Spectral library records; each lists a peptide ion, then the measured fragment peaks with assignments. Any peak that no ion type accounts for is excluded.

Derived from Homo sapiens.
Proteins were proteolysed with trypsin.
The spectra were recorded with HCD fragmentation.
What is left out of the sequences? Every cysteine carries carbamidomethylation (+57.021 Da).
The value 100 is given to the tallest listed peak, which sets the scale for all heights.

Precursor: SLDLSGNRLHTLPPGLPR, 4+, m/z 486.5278
110.072 13 = H immonium;
155.082 3 = int. PG;
158.093 3 = y1-NH3;
173.129 100 = a2;
175.120 11 = y1;
183.114 5 = b2-H2O;
187.145 2 = int. TL-CO;
201.124 45 = b2;
215.140 3 = int. TL;
229.119 7 = int. LD;
251.151 3 = int. LH;
252.134 4 = int. PPG;
255.146 12 = y2-NH3;
268.167 2 = int. PGL;
270.170 22 = y5++;
272.173 12 = y2;
316.151 12 = b3;
318.697 40 = y6++;
352.200 4 = int. LHT;
365.220 8 = int. LPPG;
442.280 25 = y4;
522.306 3 = y5-NH3;
539.333 74 = y5;
547.296 4 = b10++;
588.814 5 = b11-H2O++;
597.820 4 = b11++;
619.364 5 = y17+++;
636.386 59 = y6;
645.353 2 = b12-H2O++;
748.929 4 = y14-H2O++;
757.935 13 = y14++;
843.435 4 = b8;
850.511 4 = y8;
956.521 4 = b9
Chance of being right: 99%

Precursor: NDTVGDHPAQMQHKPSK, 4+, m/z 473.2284
110.071 81 = H immonium;
129.102 74 = y1-H2O;
130.086 32 = y1-NH3;
147.112 45 = y1;
230.077 27 = b2;
234.144 19 = y2;
297.156 18 = int. PAQ;
310.113 48 = int. GDH;
313.186 15 = y3-H2O;
331.196 100 = y3;
384.537 17 = y10+++;
430.222 13 = y11+++;
459.200 10 = int. AQMQ;
459.294 16 = y4;
487.572 58 = y13+++;
520.594 42 = y14+++;
527.779 16 = y9++;
567.299 25 = y10-H2O++;
576.301 99 = y10++;
596.350 22 = y5;
644.835 23 = y11++;
693.315 18 = int. PAQMQH;
722.352 16 = y13-NH3++;
724.416 10 = y6;
730.856 44 = y13++;
780.395 22 = y14++;
855.454 15 = y7;
1054.557 18 = y9;
1151.598 41 = y10
Chance of being right: 99%

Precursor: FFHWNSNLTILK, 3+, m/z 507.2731
110.071 21 = H immonium;
120.081 100 = F immonium;
129.102 28 = y1-H2O;
130.086 19 = y1-NH3;
147.112 42 = y1;
159.091 14 = W immonium;
187.144 17 = y3++;
202.082 3 = int. NS;
215.139 30 = int. LT;
242.185 6 = y2-H2O;
260.197 56 = y2;
267.150 7 = a2;
285.133 26 = int. FH;
310.212 13 = int. LTI-H2O;
324.146 6 = int. HW;
328.223 4 = int. LTI;
373.279 28 = y3;
432.202 32 = b3;
471.214 5 = int. FHW;
474.328 61 = y4;
585.256 6 = int. FHWN;
587.415 31 = y5;
604.827 7 = y10-NH3++;
618.280 7 = b4;
701.455 13 = y6;
732.322 19 = b5;
771.458 6 = y7-NH3;
788.481 5 = y7;
819.361 6 = b6;
885.508 5 = y8-NH3;
916.376 7 = b7-NH3;
933.395 6 = b7;
934.402 6 = b7 M+1;
1071.576 5 = y9-NH3
Chance of being right: 95%

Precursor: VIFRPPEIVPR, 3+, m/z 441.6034
120.081 10 = F immonium;
175.119 5 = y1;
185.165 27 = a2;
213.159 4 = b2;
255.145 6 = y2-NH3;
272.171 4 = y2;
304.176 10 = int. FR;
355.715 1 = b6++;
404.237 5 = y7++;
404.739 5 = y7++ M+1;
411.235 9 = b7-H2O++;
417.262 1 = int. IFR;
482.288 4 = y8++;
484.322 4 = y4;
555.824 100 = y9++;
612.367 28 = y10++;
710.418 2 = y6;
807.468 28 = y7;
811.485 1 = a7;
821.460 16 = b7-H2O;
839.472 1 = b7;
952.558 1 = b8
Chance of being right: 99%

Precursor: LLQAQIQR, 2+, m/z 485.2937
112.087 1 = R-NH3 immonium;
158.092 2 = y1-NH3;
175.119 20 = y1;
199.180 60 = a2;
200.102 5 = int. QA;
227.174 16 = b2;
242.150 7 = int. LQ;
286.151 5 = y2-NH3;
303.176 16 = y2;
313.185 1 = int. LQA;
328.162 3 = int. QAQ;
355.232 7 = b3;
416.261 16 = y3;
420.237 1 = y7-NH3++;
428.751 4 = y7++;
441.244 1 = int. LQAQ;
526.307 1 = y4-H2O;
527.292 4 = y4-NH3;
544.318 20 = y4;
615.356 63 = y5;
726.389 23 = y6-NH3;
743.414 100 = y6;
839.474 1 = y7-NH3;
856.502 10 = y7
Chance of being right: 99%